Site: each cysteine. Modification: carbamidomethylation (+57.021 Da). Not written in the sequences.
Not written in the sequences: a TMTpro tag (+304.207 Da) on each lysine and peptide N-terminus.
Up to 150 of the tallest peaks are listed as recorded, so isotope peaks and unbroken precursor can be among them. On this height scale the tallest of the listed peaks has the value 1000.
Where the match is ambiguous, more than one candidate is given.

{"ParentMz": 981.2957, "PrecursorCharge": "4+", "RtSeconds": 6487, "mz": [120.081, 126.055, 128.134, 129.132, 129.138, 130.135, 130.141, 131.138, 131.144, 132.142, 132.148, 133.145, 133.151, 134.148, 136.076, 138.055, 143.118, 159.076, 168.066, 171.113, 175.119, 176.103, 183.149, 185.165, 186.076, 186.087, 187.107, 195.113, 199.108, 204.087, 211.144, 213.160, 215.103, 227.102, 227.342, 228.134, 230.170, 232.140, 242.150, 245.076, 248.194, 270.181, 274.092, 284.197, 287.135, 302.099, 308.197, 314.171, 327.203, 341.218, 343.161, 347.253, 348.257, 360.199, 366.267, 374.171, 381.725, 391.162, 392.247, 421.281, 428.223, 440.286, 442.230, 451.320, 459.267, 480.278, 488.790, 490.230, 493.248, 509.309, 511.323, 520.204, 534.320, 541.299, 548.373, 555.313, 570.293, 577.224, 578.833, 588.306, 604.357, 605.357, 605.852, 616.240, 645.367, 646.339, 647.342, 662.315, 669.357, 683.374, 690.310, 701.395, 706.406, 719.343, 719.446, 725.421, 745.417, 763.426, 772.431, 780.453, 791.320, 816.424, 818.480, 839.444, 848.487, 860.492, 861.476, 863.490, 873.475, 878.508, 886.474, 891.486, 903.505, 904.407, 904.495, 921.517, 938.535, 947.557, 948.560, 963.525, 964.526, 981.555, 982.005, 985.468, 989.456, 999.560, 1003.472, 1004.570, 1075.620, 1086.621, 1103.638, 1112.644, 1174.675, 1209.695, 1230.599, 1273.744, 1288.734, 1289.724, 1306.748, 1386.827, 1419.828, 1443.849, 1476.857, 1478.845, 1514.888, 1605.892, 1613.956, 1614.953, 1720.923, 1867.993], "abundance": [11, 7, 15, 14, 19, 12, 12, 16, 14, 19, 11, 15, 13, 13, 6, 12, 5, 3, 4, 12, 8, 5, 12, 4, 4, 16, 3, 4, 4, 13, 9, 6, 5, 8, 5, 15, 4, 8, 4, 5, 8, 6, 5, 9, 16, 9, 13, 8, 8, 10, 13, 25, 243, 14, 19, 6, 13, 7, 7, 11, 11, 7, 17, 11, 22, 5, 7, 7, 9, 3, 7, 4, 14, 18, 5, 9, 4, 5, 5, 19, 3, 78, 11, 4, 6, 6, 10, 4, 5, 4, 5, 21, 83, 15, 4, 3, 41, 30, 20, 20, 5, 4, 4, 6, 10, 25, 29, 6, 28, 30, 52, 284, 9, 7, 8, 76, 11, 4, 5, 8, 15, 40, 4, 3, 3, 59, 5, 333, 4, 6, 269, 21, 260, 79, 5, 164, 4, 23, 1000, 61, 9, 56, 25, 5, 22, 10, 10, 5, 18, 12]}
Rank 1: AGTATGQIVAVIGAVVDVQFDEGLPPILNALEVQGR
Confidence in the match: high
Bond coverage: 30 of 35
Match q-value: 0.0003
Precursor neutral mass: 3921.154 Da
Annotated peaks:
  175.119 y1
  232.140 y2
  360.199 y3
  459.267 y4
  588.306 y5
  701.395 y6
  772.431 y7
  886.474 y8
  999.560 y9
  1112.644 y10
  1209.695 y11
  1306.748 y12
  1419.828 y13
  1476.857 y14
  1605.892 y15
  1720.923 y16
  1867.993 y17
  534.320 b3
  605.357 b4
  706.406 b5
  763.426 b6
  891.486 b7
  1004.570 b8
  1103.638 b9
  1174.675 b10
  1273.744 b11
  1386.827 b12
  1443.849 b13
  1514.888 b14
  1613.956 b15
  1288.734 y12-18
  1289.724 y12-17
  645.367 y12-17^2+
  745.417 b6-18
  873.475 b7-18
  1086.621 b9-17
  348.257 a1
  863.490 a7
  143.118 internal-VA-28
  159.076 internal-GT
  171.113 internal-VA
  183.149 internal-LP-28
  185.165 internal-IV-28
  186.087 internal-GQ
  187.107 internal-VD-28
  195.113 internal-PP
  211.144 internal-LP
  213.160 internal-IV
  215.103 internal-VD
  228.134 internal-VQ
  242.150 internal-QI
  245.076 internal-DE
  270.181 internal-VAV
  284.197 internal-IVA
  287.135 internal-TGQ
  302.099 internal-DEG
  308.197 internal-LPP
  314.171 internal-VVD
  327.203 internal-GAVV
  341.218 internal-QIV
  343.161 internal-DVQ
  391.162 internal-QFD
  421.281 internal-LPPI
  442.230 internal-VDVQ
  490.230 internal-DVQF
  509.309 internal-PILNA
  520.204 internal-QFDE
  120.081 immonium F
  128.134 reporter ion
  129.132 reporter ion
  129.138 reporter ion
  130.135 reporter ion
  130.141 reporter ion
  131.138 reporter ion
  131.144 reporter ion
  132.142 reporter ion
  132.148 reporter ion
  133.145 reporter ion
  133.151 reporter ion
  134.148 reporter ion
  1614.953 b15 isotope

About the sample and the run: In terms of species, the sample is from Rattus norvegicus. Sample conditions: material: hippocampus; time: aged (70 weeks old at start); tmt mix: ethanol gavage and water gavage rats; fraction: 13. Protease for the digest: trypsin. Spectra were acquired on Q Exactive HF.